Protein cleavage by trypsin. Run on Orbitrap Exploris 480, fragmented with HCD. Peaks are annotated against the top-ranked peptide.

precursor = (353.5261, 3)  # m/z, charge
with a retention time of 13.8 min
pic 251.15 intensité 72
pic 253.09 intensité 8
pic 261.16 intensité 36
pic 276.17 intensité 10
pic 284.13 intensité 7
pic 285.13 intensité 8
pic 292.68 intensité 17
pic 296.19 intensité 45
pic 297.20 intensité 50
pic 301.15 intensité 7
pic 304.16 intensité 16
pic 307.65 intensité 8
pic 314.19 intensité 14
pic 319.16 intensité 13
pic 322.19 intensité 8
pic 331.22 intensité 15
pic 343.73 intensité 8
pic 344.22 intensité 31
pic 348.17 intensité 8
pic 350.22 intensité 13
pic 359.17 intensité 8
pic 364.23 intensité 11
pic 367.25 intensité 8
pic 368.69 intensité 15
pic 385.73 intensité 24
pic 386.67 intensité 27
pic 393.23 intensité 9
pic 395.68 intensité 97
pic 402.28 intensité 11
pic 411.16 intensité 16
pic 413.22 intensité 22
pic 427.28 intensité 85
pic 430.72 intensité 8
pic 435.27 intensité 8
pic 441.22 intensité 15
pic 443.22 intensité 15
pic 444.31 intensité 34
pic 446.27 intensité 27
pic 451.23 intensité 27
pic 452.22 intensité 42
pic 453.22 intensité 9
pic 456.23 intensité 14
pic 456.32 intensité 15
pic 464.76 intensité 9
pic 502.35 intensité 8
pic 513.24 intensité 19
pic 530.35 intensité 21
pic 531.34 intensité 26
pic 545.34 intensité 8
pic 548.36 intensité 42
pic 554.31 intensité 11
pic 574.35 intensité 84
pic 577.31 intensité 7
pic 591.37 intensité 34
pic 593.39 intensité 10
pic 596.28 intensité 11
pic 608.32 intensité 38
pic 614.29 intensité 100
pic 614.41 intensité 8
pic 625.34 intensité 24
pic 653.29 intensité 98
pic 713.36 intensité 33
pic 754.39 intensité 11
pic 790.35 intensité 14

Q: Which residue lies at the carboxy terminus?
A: Lysine, i.e. K.

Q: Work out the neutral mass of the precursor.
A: 1057.556 Da; that is (m/z − 1.00728) times 3.

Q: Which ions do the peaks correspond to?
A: y3-H2O = 301.15, y6++ = 307.65, y3 = 319.16, y8++ = 430.72, y5 = 513.24, y6-H2O = 596.28, y6 = 614.29, y7 = 713.36

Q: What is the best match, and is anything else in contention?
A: VVFVTGHDGK (prob. 99%)

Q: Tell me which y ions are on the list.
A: y3, y5, y6, y7 and y8.